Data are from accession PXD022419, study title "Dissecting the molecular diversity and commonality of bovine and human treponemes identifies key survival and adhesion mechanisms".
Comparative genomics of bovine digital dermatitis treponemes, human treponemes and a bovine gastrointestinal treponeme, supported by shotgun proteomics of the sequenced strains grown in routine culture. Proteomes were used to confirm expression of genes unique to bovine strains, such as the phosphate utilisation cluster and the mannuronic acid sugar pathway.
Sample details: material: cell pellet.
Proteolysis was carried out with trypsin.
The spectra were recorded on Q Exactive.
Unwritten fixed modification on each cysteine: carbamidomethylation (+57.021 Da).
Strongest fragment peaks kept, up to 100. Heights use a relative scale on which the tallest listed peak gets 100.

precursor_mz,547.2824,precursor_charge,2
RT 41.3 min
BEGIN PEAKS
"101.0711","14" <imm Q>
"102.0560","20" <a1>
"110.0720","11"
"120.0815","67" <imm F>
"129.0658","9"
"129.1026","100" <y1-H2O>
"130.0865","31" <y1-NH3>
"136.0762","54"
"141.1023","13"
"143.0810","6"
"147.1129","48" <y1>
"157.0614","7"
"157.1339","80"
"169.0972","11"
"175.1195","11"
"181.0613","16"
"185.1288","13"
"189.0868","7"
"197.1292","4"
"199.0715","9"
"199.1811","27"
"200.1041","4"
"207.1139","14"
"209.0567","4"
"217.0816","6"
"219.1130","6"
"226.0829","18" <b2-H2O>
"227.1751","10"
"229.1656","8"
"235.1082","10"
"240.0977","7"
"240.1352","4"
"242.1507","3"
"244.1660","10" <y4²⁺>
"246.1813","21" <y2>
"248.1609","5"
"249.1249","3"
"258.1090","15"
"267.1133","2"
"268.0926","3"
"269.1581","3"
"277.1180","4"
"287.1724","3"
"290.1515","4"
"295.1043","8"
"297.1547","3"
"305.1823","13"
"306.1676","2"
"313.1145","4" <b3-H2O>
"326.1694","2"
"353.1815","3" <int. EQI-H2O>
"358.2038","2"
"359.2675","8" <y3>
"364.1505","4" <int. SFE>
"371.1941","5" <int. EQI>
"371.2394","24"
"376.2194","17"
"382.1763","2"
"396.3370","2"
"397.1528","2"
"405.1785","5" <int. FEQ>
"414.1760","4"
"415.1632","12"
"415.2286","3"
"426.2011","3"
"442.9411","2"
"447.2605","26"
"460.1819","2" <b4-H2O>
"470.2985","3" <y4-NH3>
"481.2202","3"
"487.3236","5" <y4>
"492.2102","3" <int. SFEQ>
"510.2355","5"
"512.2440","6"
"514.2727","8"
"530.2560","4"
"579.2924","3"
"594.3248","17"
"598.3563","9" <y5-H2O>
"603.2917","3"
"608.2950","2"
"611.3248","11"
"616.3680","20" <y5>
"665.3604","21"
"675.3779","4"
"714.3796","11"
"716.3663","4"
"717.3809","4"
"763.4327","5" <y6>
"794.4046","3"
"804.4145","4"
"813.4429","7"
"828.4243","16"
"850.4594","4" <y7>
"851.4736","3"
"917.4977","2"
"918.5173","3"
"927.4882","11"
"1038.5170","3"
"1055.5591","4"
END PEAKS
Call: ENSFEQIVK, 99%
Modified residues: none; Backbone bonds with an ion: 7 of 8; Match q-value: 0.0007; Neutral mass: 1092.550 Da; Order not fixed by the main ion series: E1-N2
Likely co-fragmented peptide: AIDTGKQVYAFAAGTK, charge 3, m/z 547.63; its peaks: 185.13 (b2) | 248.16 (y2) | 305.18 (y3) | 376.22 (y4) | 594.32 (y6) | 665.36 (y7) | 714.38 (b7) | 813.44 (b8) | 828.42 (y8) | 927.49 (y9) | 1055.56 (y10)